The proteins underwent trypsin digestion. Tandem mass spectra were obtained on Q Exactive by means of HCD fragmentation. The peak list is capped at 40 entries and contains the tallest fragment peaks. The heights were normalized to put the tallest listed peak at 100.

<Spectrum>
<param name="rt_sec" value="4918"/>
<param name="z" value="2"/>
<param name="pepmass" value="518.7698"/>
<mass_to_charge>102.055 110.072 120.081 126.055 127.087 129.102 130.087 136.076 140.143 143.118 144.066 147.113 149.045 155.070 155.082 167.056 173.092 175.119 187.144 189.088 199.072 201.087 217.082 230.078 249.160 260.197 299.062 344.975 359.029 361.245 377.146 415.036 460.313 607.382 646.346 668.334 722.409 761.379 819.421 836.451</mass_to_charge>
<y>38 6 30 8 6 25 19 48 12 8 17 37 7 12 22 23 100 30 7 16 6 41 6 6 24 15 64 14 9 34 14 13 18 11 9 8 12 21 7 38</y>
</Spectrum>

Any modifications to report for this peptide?
Nope.

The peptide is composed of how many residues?
Residue count: 9.

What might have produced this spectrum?
AENDFVTLK
Confidence: confident, 99%

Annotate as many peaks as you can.
173.092: a2; 201.087: b2; 102.055: immonium E; 836.451: y7; 147.113: y1; 361.245: y3; 120.081: immonium F; 129.102: y1-H2O; 130.087: y1-NH3; 460.313: y4; 260.197: y2; 377.146: int NDF; 722.409: y6; 607.382: y5; 819.421: y7-NH3; 230.078: int ND

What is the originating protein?
Keratin, type II cytoskeletal 2 epidermal (KRT2, P35908), residues 278 to 286.

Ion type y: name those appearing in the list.
y1, y2, y3, y4, y5, y6 and y7.

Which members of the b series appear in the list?
b2.